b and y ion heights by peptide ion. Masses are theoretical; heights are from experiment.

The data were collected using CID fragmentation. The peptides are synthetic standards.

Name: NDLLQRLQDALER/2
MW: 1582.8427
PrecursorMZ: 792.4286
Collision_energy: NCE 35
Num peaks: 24
343.161 4 b3
417.246 1 y3
427.248 2 b7++
488.283 68 y4
500.780 2 y8++
564.810 2 y9++
584.304 2 b5
603.310 4 y5
621.352 1 y10++
640.852 1 b11++
677.894 100 y11++
705.373 1 b12++
731.368 4 y6
735.407 3 y12++
740.405 4 b6
844.452 7 y7
853.489 2 b7
981.548 5 b8
1000.553 1 y8
1096.575 77 b9
1167.612 3 b10
1241.696 1 y10
1280.696 3 b11
1409.738 10 b12

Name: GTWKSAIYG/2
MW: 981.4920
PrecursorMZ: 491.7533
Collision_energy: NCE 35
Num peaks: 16
159.076 5 b2
239.103 55 y2
345.156 12 b3
352.187 7 y3
372.706 1 b7++
412.719 11 y7++
423.224 2 y4
454.237 78 b8++
463.243 4 y8++
473.251 17 b4
510.256 6 y5
560.283 2 b5
631.320 8 b6
638.351 5 y6
744.404 100 b7
824.430 12 y7

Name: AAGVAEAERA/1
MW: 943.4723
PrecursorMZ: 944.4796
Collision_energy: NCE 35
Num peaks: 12
370.208 1 b5
375.199 4 y3
446.236 19 y4
499.251 4 b6
570.288 4 b7
575.278 2 y5
646.315 2 y6
699.331 4 b8
745.384 2 y7
802.405 10 y8
855.432 29 b9
873.442 100 y9

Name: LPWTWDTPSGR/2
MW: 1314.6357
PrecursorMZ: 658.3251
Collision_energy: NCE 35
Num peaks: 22
211.144 2 b2
259.140 1 y5++
316.654 2 y6++
397.223 11 b3
409.693 2 y7++
416.225 27 y4
460.217 2 y8++
498.271 10 b4
517.273 49 y5
553.257 21 y9++
601.783 100 y10++
632.300 46 y6
684.350 5 b5
799.377 34 b6
818.379 67 y7
900.425 8 b7
919.427 54 y8
997.478 1 b8
1084.510 8 b9
1105.506 38 y9
1141.531 2 b10
1202.559 4 y10

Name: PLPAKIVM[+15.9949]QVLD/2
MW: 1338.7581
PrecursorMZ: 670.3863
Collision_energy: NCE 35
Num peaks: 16
211.144 1 b2
247.129 3 y2
379.234 5 b4
474.256 1 y4
497.791 22 b9++
547.326 100 b10++
565.318 6 y10++
603.868 48 b11++
620.413 3 b6
621.291 4 y5
719.481 3 b7
720.360 1 y6
866.517 3 b8
994.575 3 b9
1093.644 13 b10
1129.629 8 y10

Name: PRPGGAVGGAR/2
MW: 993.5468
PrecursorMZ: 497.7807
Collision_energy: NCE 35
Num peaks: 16
175.119 3 y1
254.161 30 b2
360.199 2 y4
371.204 4 y9++
375.206 2 b9++
410.725 3 b10++
449.254 5 y10++
459.267 3 y5
465.257 6 b5
536.294 2 b6
635.362 3 b7
644.347 2 y8
692.384 2 b8
741.400 100 y9
749.405 2 b9
820.442 8 b10

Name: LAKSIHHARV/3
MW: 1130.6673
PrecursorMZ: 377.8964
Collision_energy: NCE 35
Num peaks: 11
157.115 10 b3++
185.128 10 b2
241.645 55 y4++
257.173 10 b5++
345.224 55 y3
366.717 17 y6++
410.233 38 y7++
474.280 100 y8++
482.283 28 y4
509.799 55 y9++
650.398 17 b6